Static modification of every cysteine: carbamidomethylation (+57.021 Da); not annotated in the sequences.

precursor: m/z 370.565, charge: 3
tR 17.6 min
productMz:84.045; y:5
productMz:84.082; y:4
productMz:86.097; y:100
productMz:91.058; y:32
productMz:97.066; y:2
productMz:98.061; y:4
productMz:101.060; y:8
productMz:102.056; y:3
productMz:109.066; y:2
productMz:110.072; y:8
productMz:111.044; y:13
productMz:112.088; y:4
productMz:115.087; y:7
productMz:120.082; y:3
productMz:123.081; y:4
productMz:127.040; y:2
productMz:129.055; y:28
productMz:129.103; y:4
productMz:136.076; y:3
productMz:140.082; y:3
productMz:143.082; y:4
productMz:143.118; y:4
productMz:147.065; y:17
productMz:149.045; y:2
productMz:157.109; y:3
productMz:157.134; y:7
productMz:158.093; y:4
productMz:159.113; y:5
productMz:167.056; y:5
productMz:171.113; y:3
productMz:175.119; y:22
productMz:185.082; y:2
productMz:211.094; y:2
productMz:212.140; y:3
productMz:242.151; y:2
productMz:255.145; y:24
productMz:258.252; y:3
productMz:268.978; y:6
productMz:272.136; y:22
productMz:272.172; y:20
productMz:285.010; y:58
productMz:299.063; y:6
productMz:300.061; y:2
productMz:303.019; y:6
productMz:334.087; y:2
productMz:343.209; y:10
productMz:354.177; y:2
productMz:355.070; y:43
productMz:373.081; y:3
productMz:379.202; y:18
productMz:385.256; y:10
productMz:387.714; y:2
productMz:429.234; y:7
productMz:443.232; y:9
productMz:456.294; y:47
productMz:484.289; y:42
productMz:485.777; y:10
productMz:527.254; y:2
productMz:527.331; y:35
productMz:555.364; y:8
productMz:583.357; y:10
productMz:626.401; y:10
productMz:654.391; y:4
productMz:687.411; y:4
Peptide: RDVIVAALPR (confident, 99%)
PTMs: none
Chemical formula: C49H88N16O13
Theoretical neutral mass: 1108.6717 Da
Bond coverage: 7 of 9
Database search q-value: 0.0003
From protein: Uncharacterized protein (NITMOv2_2413, A0A0K2GD02)
Protein positions: 3-12
Order not shown by the fragments: R1-D2, V3-I4
Interpreted peaks: y1 +R (175.119), y2 +P (272.172), y3 +L (385.256), y4 +A (456.294), y5 +A (527.331), y6 +V (626.401), b2 +RD (272.136), b4 +VI (484.289), b5 +V (583.357), b6 +A (654.391), y1-H2O (157.109), y1-NH3 (158.093), y2-NH3 (255.145), b3-NH3 (354.177), a3 (343.209), a5 (555.364), int AA-CO (115.087), int AA (143.082), int VA-CO (143.118), int VA (171.113), int VAA (242.151), Imm-L/I (86.097), Imm-R-NH3 (112.088)

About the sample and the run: The sample derives from Nitrospira moscoviensis. The sample: strain: M-1; genome: NZ_CP011801.1; material: cells; medium: NOB mineral salts medium with nitrite; setting: membrane bioreactor, steady state; extract: membrane protein fraction (DDM solubilised). The protease used was trypsin. Acquisition instrument: Q Exactive.